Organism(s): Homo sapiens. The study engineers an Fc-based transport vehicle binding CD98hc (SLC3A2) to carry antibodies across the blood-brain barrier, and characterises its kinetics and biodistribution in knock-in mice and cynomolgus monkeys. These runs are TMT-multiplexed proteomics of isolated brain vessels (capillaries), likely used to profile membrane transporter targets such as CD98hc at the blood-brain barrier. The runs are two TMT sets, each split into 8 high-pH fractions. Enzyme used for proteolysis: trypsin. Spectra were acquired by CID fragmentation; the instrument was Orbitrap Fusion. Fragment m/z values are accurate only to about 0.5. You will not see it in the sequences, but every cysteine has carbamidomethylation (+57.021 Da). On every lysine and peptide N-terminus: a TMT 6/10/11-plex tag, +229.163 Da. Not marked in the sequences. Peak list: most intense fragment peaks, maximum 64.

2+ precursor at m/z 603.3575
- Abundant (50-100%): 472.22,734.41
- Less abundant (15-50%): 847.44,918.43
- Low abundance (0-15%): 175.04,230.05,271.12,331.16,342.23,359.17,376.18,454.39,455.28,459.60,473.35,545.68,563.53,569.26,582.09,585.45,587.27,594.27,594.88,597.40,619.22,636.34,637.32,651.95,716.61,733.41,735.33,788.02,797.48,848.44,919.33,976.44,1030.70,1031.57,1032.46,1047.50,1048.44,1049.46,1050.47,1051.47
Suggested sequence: ELFDLALR (secure)
Modified residues: only the fixed ones | Precursor error: -1.2 ppm | Matched intensity: 79% | Cleavages seen: 4 of 7 | Protein: Cytoplasmic FMR1-interacting protein 2 (CYFIP2, Q96F07) | Residues: 388-395 | Protein's organism: Homo sapiens
Explained peaks:
- 175.04: y1
- 271.12: y2-17
- 331.16: a1
- 472.22: y4 or b2
- 587.27: y5
- 594.27: precursor-18^2
- 619.22: b3
- 734.41: y6
- 735.33: y6+i
- 847.44: y7 or b5
- 918.43: b6
- 919.33: b6+i
- 1031.57: b7
- 1032.46: b7+i